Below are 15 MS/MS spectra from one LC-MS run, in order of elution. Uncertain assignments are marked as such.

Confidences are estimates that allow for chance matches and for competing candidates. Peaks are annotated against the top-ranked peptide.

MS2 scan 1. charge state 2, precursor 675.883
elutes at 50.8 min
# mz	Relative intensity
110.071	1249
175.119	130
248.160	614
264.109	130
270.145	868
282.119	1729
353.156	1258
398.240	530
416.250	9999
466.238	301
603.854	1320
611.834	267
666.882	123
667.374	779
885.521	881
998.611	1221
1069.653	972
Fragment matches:
immonium H: 110.071
b3-H2O: 264.109
b3: 282.119
b4: 353.156
b5: 466.238
y10++: 603.854
prec-H2O++: 666.882
prec-NH3++: 667.374
y7: 885.521
y8: 998.611
y9: 1069.653
Peptide call: SGHALNNQLLRK
Conf.: highly likely
Could also be: none found

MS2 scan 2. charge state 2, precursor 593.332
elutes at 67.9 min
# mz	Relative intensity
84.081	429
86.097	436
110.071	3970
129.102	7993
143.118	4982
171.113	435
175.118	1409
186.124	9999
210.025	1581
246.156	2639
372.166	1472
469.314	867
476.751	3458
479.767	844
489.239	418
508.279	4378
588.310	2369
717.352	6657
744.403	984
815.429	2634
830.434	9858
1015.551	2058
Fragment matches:
immonium K-NH3: 84.081
immonium L/I: 86.097
a2: 143.118
b2: 171.113
y1: 175.118
int. GK: 186.124
y2: 246.156
b5: 469.314
y8++: 479.767
y4: 489.239
y9++: 508.279
y5: 588.310
y6: 717.352
y7: 830.434
y9: 1015.551
Peptide call: GIGKLEVNEAR
Conf.: almost certain
Could also be: none found

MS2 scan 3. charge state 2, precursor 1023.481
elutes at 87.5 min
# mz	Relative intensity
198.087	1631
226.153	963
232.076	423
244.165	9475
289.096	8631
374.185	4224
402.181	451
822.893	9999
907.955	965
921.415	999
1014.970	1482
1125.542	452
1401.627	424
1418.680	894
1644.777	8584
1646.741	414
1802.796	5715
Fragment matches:
y2-H2O: 226.153
b2: 232.076
y2: 244.165
b3: 289.096
a4: 374.185
b4: 402.181
y15++: 822.893
y17++: 907.955
y8: 921.415
prec-NH3++: 1014.970
b11: 1125.542
y13: 1418.680
y15: 1644.777
b17: 1802.796
Peptide call: AC(+57.02)GLPEGQGVRPGAYC(+57.02)EPK
Conf.: highly likely
Could also be: none found

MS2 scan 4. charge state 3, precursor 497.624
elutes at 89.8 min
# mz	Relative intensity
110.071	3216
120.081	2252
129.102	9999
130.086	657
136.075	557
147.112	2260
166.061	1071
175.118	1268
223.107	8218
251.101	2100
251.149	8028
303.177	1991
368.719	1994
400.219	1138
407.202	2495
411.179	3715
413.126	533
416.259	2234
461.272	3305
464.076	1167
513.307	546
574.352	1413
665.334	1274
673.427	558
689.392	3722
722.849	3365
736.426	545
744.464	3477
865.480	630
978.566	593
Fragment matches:
immonium F: 120.081
y1-H2O: 129.102
y1-NH3: 130.086
y1: 147.112
y6++: 368.719
int. GDKV: 400.219
y4: 461.272
b5: 513.307
y12++: 689.392
y6: 736.426
y7: 865.480
y8: 978.566
Peptide call: LGDKVIEFKNVTK
Conf.: almost certain
Could also be: none found

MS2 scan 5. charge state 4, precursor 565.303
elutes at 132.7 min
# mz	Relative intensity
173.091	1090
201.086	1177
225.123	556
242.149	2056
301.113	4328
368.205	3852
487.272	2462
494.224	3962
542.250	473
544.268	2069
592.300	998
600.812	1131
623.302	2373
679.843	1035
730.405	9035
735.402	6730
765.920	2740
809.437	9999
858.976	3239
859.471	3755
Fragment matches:
b2-NH3: 225.123
b2: 242.149
int. QDG: 301.113
y12+++: 487.272
b5: 542.250
y12++: 730.405
y13++: 765.920
y14++: 809.437
y15++: 858.976
y15++ iso1: 859.471
Peptide call: LQDGQVSAPVRTEFGYHLIK
Conf.: highly likely
Could also be: none found

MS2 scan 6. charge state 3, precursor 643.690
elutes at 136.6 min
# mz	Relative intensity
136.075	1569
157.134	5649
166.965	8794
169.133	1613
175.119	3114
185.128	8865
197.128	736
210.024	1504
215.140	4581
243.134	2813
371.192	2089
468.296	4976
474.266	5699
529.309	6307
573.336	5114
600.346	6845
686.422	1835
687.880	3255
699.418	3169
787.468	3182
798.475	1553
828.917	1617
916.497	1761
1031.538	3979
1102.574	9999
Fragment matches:
y1: 175.119
a2: 215.140
b2: 243.134
b3: 371.192
y5: 529.309
y6: 600.346
y14++: 687.880
y7: 699.418
y8: 798.475
Peptide call: LEQIAPGHDAVVVAGSLPR
Conf.: highly likely
Could also be: none found

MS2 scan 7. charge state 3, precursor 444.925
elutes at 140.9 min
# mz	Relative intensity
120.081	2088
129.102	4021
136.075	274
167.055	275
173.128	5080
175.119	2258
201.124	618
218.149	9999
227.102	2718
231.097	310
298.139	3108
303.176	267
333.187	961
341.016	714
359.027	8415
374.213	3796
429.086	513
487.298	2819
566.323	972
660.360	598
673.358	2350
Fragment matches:
immonium F: 120.081
y1: 175.119
y2: 303.176
b3: 333.187
y3: 374.213
y4: 487.298
y6: 673.358
Peptide call: FKGLTLGELAQR
Conf.: almost certain
Could also be: none found

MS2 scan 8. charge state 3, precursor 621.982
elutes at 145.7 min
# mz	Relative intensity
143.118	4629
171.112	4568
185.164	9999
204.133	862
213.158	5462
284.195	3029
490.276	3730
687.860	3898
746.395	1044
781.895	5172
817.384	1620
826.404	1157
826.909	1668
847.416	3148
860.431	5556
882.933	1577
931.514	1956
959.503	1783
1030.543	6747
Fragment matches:
a2: 143.118
b2: 171.112
y2: 204.133
y13++: 687.860
y15++: 781.895
y16++: 847.416
y17++: 882.933
y8: 931.514
Peptide call: VAMGMGAESVSELREIGK
Conf.: highly likely
Could also be: none found
Looks chimeric with: LVAVNSINWAR [z=2] - b2 213.158, b3 284.195, y6 746.395, y7 860.431, y8 959.503, y9 1030.543

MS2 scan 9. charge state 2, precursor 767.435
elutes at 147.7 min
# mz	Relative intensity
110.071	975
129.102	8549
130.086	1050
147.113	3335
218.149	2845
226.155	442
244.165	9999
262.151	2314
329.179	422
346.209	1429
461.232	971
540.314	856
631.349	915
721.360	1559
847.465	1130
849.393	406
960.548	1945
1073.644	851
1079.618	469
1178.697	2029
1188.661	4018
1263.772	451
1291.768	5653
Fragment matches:
y1-H2O: 129.102
y1-NH3: 130.086
y1: 147.113
y2: 218.149
y3-NH3: 329.179
y3: 346.209
y4: 461.232
b7: 847.465
b8: 960.548
b9: 1073.644
b10: 1188.661
Peptide call: LLRDYSVLLDQAK
Conf.: almost certain
Could also be: none found

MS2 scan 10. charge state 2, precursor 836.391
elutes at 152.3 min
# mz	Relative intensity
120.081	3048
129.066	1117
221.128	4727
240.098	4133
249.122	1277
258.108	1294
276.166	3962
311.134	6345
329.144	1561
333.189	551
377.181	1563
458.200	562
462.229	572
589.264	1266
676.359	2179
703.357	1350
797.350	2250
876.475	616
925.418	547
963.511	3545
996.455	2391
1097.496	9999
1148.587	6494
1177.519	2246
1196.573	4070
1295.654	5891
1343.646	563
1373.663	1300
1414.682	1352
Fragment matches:
immonium F: 120.081
b2-H2O: 240.098
b2: 258.108
y2: 276.166
b3-H2O: 311.134
b3: 329.144
b4-H2O: 458.200
y6: 797.350
y7: 925.418
y8: 996.455
y9: 1097.496
y10: 1196.573
y11: 1343.646
y12: 1414.682
Peptide call: EQAFVTAQGYWDTR
Conf.: almost certain
Could also be: none found
Looks chimeric with: TFQFGQSTVTLETGR [z=2] - b2 249.122, y3 333.189, b3 377.181, y4 462.229, y6 676.359, y8 876.475, y9 963.511, y11 1148.587, y12 1295.654

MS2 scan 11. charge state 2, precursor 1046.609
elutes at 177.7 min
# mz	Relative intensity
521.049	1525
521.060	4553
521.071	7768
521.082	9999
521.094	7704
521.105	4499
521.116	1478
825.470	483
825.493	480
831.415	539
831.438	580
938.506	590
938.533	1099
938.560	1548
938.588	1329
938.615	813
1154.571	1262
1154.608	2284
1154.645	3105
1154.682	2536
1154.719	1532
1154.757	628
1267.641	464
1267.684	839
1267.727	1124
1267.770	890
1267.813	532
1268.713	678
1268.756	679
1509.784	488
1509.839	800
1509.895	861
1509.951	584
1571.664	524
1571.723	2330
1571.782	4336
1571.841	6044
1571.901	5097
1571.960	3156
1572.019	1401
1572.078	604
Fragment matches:
b9: 825.493
y9: 831.438
b10: 938.560
y12: 1154.645
y13: 1267.727
y16: 1509.895
Peptide call: VLAGELGGKLPIIAAGGITEGR
Conf.: about even
Could also be: none found

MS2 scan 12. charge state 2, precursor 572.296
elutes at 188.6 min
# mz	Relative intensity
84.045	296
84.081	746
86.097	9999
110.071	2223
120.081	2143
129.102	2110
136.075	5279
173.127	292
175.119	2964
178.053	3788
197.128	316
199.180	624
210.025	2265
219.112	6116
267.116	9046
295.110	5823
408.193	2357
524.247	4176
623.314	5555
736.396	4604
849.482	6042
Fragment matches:
immonium L/I: 86.097
immonium F: 120.081
immonium Y: 136.075
y1: 175.119
a2: 267.116
b2: 295.110
b3: 408.193
y4: 524.247
y5: 623.314
y6: 736.396
y7: 849.482
Peptide call: YMLLVFSDR
Conf.: almost certain
Could also be: none found

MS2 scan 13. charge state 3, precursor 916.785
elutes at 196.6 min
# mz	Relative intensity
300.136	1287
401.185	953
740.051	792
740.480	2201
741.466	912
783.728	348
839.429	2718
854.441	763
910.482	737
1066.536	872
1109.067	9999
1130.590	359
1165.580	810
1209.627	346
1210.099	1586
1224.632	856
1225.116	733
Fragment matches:
int. PAM: 300.136
b4: 401.185
y16++: 839.429
y18++: 910.482
y22++: 1109.067
y10: 1165.580
y24++: 1210.099
Peptide call: MTPAMPDQGAAGIATAVAESVQYQGRK
Conf.: about even
Could also be: none found

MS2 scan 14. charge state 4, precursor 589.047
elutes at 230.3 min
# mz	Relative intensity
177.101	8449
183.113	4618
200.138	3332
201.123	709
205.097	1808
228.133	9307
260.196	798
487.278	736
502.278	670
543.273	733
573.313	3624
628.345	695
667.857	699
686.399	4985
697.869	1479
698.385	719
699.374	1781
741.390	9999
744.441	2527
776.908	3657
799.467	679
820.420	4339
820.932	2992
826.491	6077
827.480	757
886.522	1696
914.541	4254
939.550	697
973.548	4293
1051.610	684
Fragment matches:
a2: 200.138
b2: 228.133
y2: 260.196
y12++: 697.869
y13++: 741.390
y6: 744.441
y14++: 776.908
y15++: 820.420
y7-NH3: 826.491
y8: 914.541
y9: 1051.610
Peptide call: LNLDEESASDDLHAVFSHLLK
Conf.: highly likely
Could also be: none found

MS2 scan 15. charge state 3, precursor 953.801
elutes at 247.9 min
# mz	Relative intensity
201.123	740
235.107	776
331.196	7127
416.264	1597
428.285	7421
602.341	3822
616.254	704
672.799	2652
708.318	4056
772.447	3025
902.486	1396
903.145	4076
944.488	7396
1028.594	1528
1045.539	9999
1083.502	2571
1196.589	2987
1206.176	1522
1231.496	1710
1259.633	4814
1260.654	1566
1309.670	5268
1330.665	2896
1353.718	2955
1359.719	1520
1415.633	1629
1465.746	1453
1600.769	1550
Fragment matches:
y3: 416.264
y4: 602.341
b12++: 616.254
b13++: 672.799
b14++: 708.318
b12: 1231.496
y11: 1260.654
b14: 1415.633
Peptide call: GANSNMHATEAFLALADATGNSLWLQR
Conf.: about even
Could also be: none found
Looks chimeric with: SILEGVLLDTMYEIPSK [z=2] - b2 201.123, y3 331.196, y9 1083.502, y10 1196.589, y11 1309.670, y13 1465.746

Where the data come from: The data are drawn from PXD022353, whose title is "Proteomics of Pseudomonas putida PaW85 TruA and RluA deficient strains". Biological source: Pseudomonas putida KT2440. Sample conditions: strain: PaW85 (KT2440 isogenic); material: whole cells; genotype: wild type; medium: M9 glucose + casamino acids; time: mid-log phase. Peptides were produced with trypsin as the protease. Tandem mass spectra were obtained on LTQ Orbitrap XL.